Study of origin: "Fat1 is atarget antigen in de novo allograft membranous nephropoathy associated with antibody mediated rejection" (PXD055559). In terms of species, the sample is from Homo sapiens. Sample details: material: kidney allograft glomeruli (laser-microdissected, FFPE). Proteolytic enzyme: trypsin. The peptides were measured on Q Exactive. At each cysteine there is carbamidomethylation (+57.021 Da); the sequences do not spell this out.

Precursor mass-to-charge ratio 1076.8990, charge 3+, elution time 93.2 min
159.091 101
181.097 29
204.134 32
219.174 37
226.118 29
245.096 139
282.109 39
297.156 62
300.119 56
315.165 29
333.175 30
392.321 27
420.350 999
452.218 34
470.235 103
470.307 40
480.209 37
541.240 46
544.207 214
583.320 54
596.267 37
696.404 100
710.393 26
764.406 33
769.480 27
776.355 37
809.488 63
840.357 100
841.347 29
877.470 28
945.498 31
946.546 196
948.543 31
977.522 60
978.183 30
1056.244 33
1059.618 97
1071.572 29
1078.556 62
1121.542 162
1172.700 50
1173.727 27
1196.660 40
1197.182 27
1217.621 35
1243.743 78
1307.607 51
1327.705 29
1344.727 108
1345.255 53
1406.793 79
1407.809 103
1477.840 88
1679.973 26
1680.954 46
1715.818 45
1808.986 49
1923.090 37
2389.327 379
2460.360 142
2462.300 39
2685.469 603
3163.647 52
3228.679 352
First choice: PSDP(ox)MPQAPALWIETTAYALLHLLLHEGK 55%; alternatively PSDPM(ox)PQAPALWIETTAYALLHLLLHEGK 45%
Measured neutral mass: 3227.675 Da
Explained peaks, taking the likeliest candidate:
159.091 101 imm W
181.097 29 ?
204.134 32 y2
219.174 37 ?
226.118 29 PQ internal
245.096 139 P(ox)M internal
282.109 39 b3-H2O
297.156 62 PQA internal
300.119 56 b3
315.165 29 y3-H2O
333.175 30 y3
392.321 27 ?
420.350 999 ?
452.218 34 ?
470.235 103 y4
470.307 40 ?
480.209 37 ?
541.240 46 P(ox)MPQA internal
544.207 214 b5
583.320 54 y5
596.267 37 ?
696.404 100 y6
710.393 26 ?
764.406 33 ?
769.480 27 ?
776.355 37 ?
809.488 63 y7
840.357 100 b8
841.347 29 ?
877.470 28 ?
945.498 31 ?
946.546 196 y8
948.543 31 ?
977.522 60 ?
978.183 30 ?
1056.244 33 ?
1059.618 97 y9
1071.572 29 ?
1078.556 62 ?
1121.542 162 ?
1172.700 50 ?
1173.727 27 ?
1196.660 40 ?
1197.182 27 ?
1217.621 35 ?
1243.743 78 y11
1307.607 51 b12
1327.705 29 ?
1344.727 108 ?
1345.255 53 ?
1406.793 79 ?
1407.809 103 ?
1477.840 88 y13
1679.973 26 ?
1680.954 46 ?
1715.818 45 ?
1808.986 49 y16
1923.090 37 ?
2389.327 379 y21
2460.360 142 y22
2462.300 39 ?
2685.469 603 y24
3163.647 52 ?
3228.679 352 precursor